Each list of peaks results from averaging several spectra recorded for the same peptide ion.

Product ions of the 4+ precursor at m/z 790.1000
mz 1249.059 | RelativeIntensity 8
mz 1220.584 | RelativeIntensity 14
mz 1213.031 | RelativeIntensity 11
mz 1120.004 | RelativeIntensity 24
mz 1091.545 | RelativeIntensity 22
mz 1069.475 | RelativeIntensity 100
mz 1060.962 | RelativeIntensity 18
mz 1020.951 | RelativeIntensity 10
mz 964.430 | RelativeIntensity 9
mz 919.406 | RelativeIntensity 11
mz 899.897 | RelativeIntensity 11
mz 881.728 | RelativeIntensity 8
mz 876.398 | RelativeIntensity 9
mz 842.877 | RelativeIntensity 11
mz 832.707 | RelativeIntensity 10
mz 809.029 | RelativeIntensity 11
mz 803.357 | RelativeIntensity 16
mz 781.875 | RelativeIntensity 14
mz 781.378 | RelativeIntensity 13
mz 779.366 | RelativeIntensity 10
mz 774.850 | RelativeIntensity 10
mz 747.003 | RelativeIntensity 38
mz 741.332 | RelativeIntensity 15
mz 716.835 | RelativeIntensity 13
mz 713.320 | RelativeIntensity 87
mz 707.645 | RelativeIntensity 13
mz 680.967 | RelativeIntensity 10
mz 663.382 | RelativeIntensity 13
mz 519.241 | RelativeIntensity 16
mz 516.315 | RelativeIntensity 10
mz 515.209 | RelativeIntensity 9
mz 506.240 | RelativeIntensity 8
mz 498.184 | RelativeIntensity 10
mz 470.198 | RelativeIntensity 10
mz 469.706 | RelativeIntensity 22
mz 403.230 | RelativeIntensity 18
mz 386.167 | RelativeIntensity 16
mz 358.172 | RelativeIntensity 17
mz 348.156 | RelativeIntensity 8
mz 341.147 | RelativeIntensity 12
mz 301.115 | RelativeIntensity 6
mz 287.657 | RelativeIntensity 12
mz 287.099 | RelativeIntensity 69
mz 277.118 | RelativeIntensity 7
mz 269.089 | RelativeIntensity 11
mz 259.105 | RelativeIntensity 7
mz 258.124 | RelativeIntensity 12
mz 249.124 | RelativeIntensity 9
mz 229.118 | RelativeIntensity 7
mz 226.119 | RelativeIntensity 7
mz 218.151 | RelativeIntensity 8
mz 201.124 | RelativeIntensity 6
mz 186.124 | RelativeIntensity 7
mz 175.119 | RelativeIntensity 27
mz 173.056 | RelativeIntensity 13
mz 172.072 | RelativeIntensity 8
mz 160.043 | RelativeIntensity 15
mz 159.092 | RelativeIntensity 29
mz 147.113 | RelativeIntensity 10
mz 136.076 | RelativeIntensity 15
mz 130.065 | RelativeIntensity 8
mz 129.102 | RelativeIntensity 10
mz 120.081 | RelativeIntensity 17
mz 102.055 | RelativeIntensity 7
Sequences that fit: {"DGNVEFAWTPNQNHDFTAGYGFDRQDR": "confident, 99%"}
Mods: none; Formula: C138H189N41O46; Theoretical neutral mass: 3156.3710 Da; Bond coverage: 14 of 26; Residues whose order the peaks leave open: D1-G2, N11-Q12, H14-D15, F16-D23, R24-D26
Fragment annotation: imm E at 102.06 | imm F at 120.08 | imm Y at 136.08 | imm W at 159.09 | GN internal at 172.07 | b_2 at 173.06 | y_1 at 175.12 | VE-CO internal at 201.12 | VE internal at 229.12 | FT internal at 249.12 | AW internal at 258.12 | a_3 at 259.11 | b_3-H2O at 269.09 | EF internal at 277.12 | b_3 at 287.10 | y_4 2+ at 287.66 | EFA internal at 348.16 | a_4 at 358.17 | b_4 at 386.17 | b_5-NH3 at 498.18 | FAWT internal at 506.24 | b_5 at 515.21 | y_17 3+ at 680.97 | y_18 3+ at 713.32 | y_12 2+ at 716.84 | y_19 3+ at 747.00 | y_20 3+ at 809.03 | y_21 3+ at 832.71 | y_14 2+ at 842.88 | y_7-NH3 at 876.40 | y_22 3+ at 881.73 | y_15 2+ at 899.90 | y_17 2+ at 1020.95 | y_18-NH3 2+ at 1060.96 | y_18 2+ at 1069.48 | y_19 2+ at 1120.00 | y_20 2+ at 1213.03

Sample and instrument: The material is from Escherichia coli. MS/MS fragmentation: HCD.